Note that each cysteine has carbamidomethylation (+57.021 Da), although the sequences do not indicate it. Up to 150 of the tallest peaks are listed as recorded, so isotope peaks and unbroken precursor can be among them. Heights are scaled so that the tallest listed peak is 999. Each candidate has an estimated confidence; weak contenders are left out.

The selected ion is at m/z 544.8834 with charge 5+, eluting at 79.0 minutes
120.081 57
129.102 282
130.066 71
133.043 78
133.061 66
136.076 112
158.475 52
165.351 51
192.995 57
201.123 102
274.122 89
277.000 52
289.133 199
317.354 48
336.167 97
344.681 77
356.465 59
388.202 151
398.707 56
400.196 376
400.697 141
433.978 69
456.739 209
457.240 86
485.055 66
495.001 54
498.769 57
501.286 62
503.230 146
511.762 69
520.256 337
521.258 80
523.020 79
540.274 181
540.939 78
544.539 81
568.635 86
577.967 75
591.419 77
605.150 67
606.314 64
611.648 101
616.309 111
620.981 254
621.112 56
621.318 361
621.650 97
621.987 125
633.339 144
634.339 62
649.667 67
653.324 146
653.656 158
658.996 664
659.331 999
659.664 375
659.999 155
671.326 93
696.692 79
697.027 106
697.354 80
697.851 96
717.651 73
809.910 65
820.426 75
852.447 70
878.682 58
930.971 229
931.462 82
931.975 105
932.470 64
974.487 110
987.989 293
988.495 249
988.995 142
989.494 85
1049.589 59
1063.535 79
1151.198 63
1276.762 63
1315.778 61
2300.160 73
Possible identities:
1) DRVYHQLMGHRPQLENLLCKVN | fairly confident
Modified residues: only the fixed ones; Share of listed intensity explained: 67%; Neutral mass: 2719.381 Da; Specificity: one end was not made by the enzyme; Order taken from the database: D1-H5, M8-Q13, C19-V21
Assignments:
- b16+++ iso1, 659.331
- b16+++, 658.996
- b6++, 400.196
- b16+++ iso2, 659.664
- b15+++ iso1, 621.318
- y4, 520.256
- b16++, 987.989
- b15+++, 620.981
- b16++ iso1, 988.495
- b15++, 930.971
- b7++, 456.739
- CK internal, 289.133
- b13+++, 540.274
- b16+++ iso3, 659.999
- CKV internal, 388.202
- y4-NH3, 503.230
- y5, 633.339
- b16++ iso2, 988.995
- b6++ iso1, 400.697
- b15+++ iso3, 621.987
- Y immonium, 136.076
- y5-NH3, 616.309
- b17+++ iso1, 697.027
- b15+++ iso2, 621.650
- b5++, 336.167
- b5, 671.326
- LC internal, 274.122
- b7++ iso1, 457.240
- b16++ iso3, 989.494
- y4 iso1, 521.258
- b17+++, 696.692
- C(cam) immonium, 133.043
- b14+++, 577.967
- y1, 133.061
- b13++, 809.910
- y5 iso1, 634.339
- LCKV internal, 501.286

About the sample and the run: Peptides were generated by digestion with Asp-N. Instrument: Orbitrap Exploris 480; fragmentation: HCD.